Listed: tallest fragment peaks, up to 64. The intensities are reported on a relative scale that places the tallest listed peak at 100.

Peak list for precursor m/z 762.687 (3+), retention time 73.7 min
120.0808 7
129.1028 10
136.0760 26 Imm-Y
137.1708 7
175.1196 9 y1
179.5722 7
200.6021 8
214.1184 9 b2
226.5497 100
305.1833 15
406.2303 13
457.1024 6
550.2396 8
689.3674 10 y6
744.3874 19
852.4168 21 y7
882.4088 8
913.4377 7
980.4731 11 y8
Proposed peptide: VNAANEANEYMVQYIQGSER
Match confidence: good
Lower-ranked matches: none found
PTMs: none | Chemical formula: C96H148N28O35S | Monoisotopic mass: 2285.0383 Da | Matched intensity: 29% | Bonds covered: 5 of 19 | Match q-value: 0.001 | Precursor neutral mass: 2285.039 Da | Order taken from the database: V1-N2, A3-V12, I15-E19

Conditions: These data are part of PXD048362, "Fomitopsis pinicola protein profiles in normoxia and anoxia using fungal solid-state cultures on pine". The sample was taken from Fomitopsis pinicola. Enzyme: trypsin. For these measurements the instrument was Orbitrap Exploris 480.